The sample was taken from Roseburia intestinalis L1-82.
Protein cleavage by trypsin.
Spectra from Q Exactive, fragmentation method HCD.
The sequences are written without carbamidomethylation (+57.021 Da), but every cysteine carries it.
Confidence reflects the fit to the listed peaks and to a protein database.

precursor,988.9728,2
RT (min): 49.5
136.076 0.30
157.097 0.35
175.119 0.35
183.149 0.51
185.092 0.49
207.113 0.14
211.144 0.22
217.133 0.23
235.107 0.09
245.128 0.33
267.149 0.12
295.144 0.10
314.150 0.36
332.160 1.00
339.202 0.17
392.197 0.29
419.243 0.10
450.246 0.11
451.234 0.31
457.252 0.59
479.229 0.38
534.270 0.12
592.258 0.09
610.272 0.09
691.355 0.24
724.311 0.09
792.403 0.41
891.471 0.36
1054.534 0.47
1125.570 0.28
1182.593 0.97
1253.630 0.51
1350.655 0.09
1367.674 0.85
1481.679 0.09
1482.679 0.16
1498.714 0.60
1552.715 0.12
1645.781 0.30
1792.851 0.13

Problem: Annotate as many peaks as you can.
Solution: y1 175.119 | y3 419.243 | y6 691.355 | y7 792.403 | y8 891.471 | y9 1054.534 | y10 1125.570 | y11 1182.593 | y12 1253.630 | y13 1367.674 | y14 1498.714 | y15 1645.781 | y16 1792.851 | b2 185.092 | b3 332.160 | b4 479.229 | b5 610.272 | b6 724.311 | y13-NH3 1350.655 | y14-NH3 1481.679 | b3-H2O 314.150 | b5-H2O 592.258 | a2 157.097 | a4 451.234 | int. AY-CO 207.113 | int. PF-CO 217.133 | int. AY 235.107 | int. PF 245.128 | int. FF-CO 267.149 | int. FF 295.144 | int. PFF 392.197 | immonium Y 136.076 | y14-NH3 isotope 1482.679

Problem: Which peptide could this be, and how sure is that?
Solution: SPFFMNAGAYVTGSQLMR
Reliability: almost certain, 99%
Next best: n/a

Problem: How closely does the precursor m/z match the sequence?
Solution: Referenced to the computed m/z of 988.9715, the error is +1.3 ppm.

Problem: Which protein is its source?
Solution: Orotate phosphoribosyltransferase (pyrE, C7G737), residues 67 to 84; it is shared, with other genes numbering 1.